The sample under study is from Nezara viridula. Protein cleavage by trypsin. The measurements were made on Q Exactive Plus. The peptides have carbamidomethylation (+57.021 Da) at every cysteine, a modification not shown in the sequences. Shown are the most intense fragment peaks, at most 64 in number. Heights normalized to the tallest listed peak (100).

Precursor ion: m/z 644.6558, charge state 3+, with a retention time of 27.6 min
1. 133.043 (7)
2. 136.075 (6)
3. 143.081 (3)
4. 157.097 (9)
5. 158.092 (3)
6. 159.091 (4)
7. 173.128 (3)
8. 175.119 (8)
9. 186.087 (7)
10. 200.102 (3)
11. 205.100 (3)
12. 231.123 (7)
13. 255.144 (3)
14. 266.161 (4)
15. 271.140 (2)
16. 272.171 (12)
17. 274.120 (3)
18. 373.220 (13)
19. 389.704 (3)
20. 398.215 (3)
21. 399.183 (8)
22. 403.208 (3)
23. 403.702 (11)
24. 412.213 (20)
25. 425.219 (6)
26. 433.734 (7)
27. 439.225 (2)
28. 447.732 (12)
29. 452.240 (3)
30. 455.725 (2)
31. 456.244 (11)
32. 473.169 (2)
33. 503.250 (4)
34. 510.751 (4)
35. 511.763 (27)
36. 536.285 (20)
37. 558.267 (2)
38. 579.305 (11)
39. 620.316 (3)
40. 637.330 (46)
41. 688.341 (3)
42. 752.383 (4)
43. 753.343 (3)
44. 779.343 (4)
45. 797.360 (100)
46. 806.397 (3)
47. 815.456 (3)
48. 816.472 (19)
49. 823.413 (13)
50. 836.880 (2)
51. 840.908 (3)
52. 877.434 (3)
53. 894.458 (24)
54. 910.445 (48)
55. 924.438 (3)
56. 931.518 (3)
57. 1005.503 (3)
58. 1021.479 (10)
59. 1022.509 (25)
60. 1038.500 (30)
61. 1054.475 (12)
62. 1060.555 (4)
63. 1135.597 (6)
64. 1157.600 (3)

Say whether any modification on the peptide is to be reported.
None.

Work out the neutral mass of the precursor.
It comes to 1930.946 Da, via (m/z − 1.00728) × 3.

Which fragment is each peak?
y1: 175.119
y2: 272.171
y3: 373.220
y4: 536.285
y5: 637.330
y6: 797.360
y6^2: 399.183
y7: 910.445
y7^2: 455.725
y8: 1038.500
b2: 266.161
b3: 452.240
b6: 752.383
b7: 823.413
b7^2: 412.213
b8: 894.458
b8^2: 447.732
b9: 1022.509
b9^2: 511.763
b10: 1135.597
y1-17: 158.092
y2-17: 255.144
y6-18: 779.343
y8-17: 1021.479
y8-18^2: 510.751
y12-18^2: 688.341
b7-17: 806.397
b7-18^2: 403.208
b7-17^2: 403.702
b8-17: 877.434
b9-17^2: 503.250
internal AA: 143.081
internal NA: 186.087
internal AQ: 200.102
internal AAQ: 271.140
internal WS: 274.120
immonium C(cam): 133.043
immonium Y: 136.075
immonium W: 159.091

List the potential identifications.
1. KHWSVNAAQICTYTPR [0.99]